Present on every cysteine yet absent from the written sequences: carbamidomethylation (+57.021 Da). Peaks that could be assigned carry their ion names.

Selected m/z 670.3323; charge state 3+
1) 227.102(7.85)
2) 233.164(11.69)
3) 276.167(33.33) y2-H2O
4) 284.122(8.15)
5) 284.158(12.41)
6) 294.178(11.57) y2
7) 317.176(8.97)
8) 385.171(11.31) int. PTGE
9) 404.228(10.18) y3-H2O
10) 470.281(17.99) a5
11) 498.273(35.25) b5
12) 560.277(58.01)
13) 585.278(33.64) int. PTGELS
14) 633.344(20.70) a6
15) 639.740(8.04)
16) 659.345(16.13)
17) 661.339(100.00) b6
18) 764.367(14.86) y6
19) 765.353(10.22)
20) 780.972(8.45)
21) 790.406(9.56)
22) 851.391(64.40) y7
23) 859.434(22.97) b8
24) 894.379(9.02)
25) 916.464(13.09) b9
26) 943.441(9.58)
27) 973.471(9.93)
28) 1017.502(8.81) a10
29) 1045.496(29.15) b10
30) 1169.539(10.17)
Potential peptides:
* GRGQVYPTGELSNNNQFK, highly likely, 90%
Mods: none | Matched intensity: 68% | Backbone bonds with an ion: 8 of 17 | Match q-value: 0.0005 | Protein match: Cytochrome f (petA, P26293) | Stretches of unproven order: G1-V5, P7-T8, N13-Q16, F17-K18

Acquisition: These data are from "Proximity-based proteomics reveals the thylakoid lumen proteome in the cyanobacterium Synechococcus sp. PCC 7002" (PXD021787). Species in the dataset: Synechococcus sp. and Picosynechococcus sp. PCC 7002. Sample conditions: strain: PCC 7002; material: cells; medium: A+ medium, 37 °C, continuous light; treatment: biotin-phenol 2.5 mM 30 min then H2O2 10 mM 1 min (APEX2 labelling); extract: streptavidin enrichment of biotinylated proteins, on-bead trypsin digest. Digestion enzyme: trypsin. The data come from Q Exactive HF-X. Multiply charged fragments may be listed at their singly charged m/z, since the data were charge-deconvoluted.